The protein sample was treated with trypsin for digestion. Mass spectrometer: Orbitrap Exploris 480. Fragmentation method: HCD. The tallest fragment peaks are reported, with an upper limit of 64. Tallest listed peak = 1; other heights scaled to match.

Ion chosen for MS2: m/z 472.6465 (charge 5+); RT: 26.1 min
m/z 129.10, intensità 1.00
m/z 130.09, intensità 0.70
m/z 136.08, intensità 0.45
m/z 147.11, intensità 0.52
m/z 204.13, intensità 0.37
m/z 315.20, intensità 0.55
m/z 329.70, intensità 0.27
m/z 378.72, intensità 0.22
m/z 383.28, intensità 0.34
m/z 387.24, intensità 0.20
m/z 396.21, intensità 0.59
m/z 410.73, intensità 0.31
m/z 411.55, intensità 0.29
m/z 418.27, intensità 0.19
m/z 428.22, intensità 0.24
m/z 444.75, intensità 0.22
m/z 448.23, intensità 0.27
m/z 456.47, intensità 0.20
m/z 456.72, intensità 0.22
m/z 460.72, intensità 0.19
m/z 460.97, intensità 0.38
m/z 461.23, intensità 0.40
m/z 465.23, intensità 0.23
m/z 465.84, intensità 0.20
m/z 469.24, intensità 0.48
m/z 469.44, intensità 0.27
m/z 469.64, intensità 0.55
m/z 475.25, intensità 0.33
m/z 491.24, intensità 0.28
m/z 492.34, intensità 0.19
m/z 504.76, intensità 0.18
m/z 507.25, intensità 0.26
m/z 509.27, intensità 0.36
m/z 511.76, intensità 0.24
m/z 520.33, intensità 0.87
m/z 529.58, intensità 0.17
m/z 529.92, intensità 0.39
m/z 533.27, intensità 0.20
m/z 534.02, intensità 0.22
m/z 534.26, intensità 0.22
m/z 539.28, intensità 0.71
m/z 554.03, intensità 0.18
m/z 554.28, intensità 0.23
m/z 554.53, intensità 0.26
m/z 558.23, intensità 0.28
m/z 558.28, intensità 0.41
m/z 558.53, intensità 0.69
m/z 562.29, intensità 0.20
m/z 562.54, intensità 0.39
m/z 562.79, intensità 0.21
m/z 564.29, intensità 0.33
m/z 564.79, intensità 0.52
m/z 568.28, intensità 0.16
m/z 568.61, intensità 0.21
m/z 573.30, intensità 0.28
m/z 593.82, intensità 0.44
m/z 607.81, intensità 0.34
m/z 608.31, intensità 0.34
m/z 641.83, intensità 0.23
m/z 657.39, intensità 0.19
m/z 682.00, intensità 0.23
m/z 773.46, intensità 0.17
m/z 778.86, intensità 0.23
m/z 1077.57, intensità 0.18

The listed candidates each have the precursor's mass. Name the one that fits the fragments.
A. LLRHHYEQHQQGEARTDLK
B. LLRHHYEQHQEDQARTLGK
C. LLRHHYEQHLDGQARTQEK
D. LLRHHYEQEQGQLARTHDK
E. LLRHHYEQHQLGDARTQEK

B: LLRHHYEQHQEDQARTLGK. The b and y ion matches total 15 for A, 22 for B, 13 for C, 12 for D and 15 for E.

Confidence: 0.99
Assignments: [(129.10, "y1-H2O"), (130.09, "y1-NH3"), (136.08, "Imm-Y"), (147.11, "y1"), (204.13, "y2"), (378.72, "y7-NH3(2+)"), (383.28, "b3"), (387.24, "y7(2+)"), (410.73, "b6(2+)"), (418.27, "y4"), (428.22, "y11(3+)"), (444.75, "y8(2+)"), (448.23, "b10(3+)"), (469.24, "p-NH3(5+)"), (469.44, "p-NH3(5+) iso1"), (469.64, "p-NH3(5+) iso2"), (475.25, "b7(2+)"), (491.24, "b11(3+)"), (492.34, "a4"), (509.27, "y9(2+)"), (520.33, "b4"), (529.58, "b12(3+)"), (539.28, "b8(2+)"), (558.23, "HYEQ internal"), (564.29, "y10-H2O(2+)"), (564.79, "y10-NH3(2+)"), (568.28, "y14(3+)"), (568.61, "y14(3+) iso1"), (573.30, "y10(2+)"), (607.81, "b9(2+)"), (608.31, "b9(2+) iso1"), (641.83, "y11(2+)"), (657.39, "b5"), (773.46, "y7"), (1077.57, "b8")]